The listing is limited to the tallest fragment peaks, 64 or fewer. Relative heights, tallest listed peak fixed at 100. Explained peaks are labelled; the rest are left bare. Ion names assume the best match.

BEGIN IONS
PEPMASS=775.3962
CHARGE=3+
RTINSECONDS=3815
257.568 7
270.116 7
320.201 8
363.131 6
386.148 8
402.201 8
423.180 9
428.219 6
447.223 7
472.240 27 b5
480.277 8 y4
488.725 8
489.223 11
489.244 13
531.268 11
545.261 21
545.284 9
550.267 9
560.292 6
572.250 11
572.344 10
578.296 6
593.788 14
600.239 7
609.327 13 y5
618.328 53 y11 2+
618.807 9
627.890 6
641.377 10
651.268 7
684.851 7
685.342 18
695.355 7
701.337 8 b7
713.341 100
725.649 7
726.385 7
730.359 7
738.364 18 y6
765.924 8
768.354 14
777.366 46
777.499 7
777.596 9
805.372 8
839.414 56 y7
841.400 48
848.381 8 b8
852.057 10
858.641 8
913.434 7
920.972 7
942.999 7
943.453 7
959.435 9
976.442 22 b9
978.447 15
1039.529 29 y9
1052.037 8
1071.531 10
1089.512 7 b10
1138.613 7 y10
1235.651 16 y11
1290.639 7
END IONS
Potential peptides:
#1 ATLDATQM[Oxidation]QLPVTVTEEFSVK: 0.99
Formula: C101H166N24O36S
Bond coverage: 11 of 20
From protein: Unconventional myosin-Ia (MYO1A, P10568)
Protein's organism: Bos taurus
Stretches of unproven order: A1-A5, T6-Q7, T13-V14, F18-K21

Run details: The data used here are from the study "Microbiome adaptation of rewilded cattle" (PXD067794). In terms of species, the sample is from Bos taurus. Sample details: material: feces; setting: rewilded free-ranging herd, forest and coastal foraging; extract: microbial cell protein, in-gel tryptic digest. Protease used: trypsin. Measurements were performed with timsTOF Pro as the instrument.